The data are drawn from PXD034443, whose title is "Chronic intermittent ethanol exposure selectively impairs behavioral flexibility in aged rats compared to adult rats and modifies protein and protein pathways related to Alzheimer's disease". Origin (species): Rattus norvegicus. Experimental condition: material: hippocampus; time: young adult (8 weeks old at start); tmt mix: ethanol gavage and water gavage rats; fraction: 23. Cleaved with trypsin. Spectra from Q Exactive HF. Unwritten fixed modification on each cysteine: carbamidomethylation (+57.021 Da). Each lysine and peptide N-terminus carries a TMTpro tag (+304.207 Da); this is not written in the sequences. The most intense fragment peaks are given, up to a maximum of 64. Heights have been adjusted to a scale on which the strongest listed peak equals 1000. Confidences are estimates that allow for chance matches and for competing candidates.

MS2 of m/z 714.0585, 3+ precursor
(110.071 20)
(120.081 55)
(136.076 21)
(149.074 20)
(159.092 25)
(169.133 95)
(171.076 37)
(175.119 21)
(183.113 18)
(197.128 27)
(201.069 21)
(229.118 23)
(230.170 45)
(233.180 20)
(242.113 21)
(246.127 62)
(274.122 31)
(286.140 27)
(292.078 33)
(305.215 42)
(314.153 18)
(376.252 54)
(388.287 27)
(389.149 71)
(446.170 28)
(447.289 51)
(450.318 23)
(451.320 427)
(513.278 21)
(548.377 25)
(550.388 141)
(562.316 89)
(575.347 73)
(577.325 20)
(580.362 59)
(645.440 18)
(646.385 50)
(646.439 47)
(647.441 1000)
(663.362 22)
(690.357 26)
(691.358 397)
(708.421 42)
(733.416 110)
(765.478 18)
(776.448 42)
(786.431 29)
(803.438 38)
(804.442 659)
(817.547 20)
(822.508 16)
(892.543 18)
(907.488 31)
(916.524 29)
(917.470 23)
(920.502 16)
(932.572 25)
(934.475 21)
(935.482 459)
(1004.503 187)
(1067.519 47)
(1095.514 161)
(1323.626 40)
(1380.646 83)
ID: AADELMCIDGIPVK
ID confidence: near certain
Precursor mass error: -1.3 ppm; Share of listed intensity explained: 78%; Bond coverage: 13 of 13; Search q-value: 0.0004; Observed mass: 2139.154 Da
Identified fragments: y3 at 647.441, b5 at 804.442, b6 at 935.482, y1 at 451.320, b4 at 691.358, b7 at 1095.514, y2 at 550.388, internal-PV-28 at 169.133, b3 at 562.316, b10 at 1380.646, internal-CID at 389.149, internal-CI-28 at 246.127, b1 at 376.252, b2 at 447.289, a7 at 1067.519, a5 at 776.448, intact tag at 305.215, b9 at 1323.626, internal-MC at 292.078, internal-CI at 274.122, a6 at 907.488, b5-18 at 786.431, internal-CIDG at 446.170, internal-IDG at 286.140, internal-PV at 197.128, y6 at 932.572, b6-18 at 917.470, internal-ID at 229.118, a4 at 663.362, y5 at 817.547